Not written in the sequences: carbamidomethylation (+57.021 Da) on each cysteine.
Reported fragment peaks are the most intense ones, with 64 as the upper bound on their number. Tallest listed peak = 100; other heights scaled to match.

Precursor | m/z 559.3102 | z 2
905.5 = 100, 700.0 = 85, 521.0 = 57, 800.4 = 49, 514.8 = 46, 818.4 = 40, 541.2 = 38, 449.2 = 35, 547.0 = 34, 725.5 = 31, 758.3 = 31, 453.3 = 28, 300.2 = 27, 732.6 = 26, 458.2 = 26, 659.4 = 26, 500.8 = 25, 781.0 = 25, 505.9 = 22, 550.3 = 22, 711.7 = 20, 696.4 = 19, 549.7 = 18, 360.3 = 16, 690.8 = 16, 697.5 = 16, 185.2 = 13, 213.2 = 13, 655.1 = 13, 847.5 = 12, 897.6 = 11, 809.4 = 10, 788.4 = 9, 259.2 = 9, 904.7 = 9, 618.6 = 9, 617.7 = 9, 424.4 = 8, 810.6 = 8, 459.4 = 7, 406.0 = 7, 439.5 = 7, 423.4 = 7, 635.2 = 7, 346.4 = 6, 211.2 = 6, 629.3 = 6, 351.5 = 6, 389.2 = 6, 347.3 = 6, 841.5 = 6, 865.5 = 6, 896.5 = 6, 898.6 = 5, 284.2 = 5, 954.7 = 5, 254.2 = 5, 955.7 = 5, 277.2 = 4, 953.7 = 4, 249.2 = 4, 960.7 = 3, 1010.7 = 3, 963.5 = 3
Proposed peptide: VIFVDQNFK[Label:13C(6)15N(2)]
Posterior probability: 0.95
Not ruled out: none
Mods: a heavy SILAC label on K9
Elemental formula: C47[13C]6H80N10[15N]2O14
Error: -0.0 ppm
Source protein: Uncharacterized protein (NWMN_0987, A0A0H3K843)
Position in protein: 65-73
Residues the ladder does not order: V1-I2, D5-F8
Peak assignments: 185.2 [a2], 213.2 [b2], 284.2 [y2-H2O], 360.3 [b3], 453.3 [y7^2+], 550.3 [parent-H2O^2+], 659.4 [y5], 758.3 [y6], 905.5 [y7], 963.5 [b8]

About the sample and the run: The sample material stems from Staphylococcus aureus subsp. aureus str. Newman. Conditions of this sample: strain: Newman; material: cells; medium: chemically defined medium without methionine; treatment: methionine addition after methionine deprivation; dose: 10 mM methionine. Proteins were digested with trypsin. The fragment scans are low resolution (about ±0.5 m/z).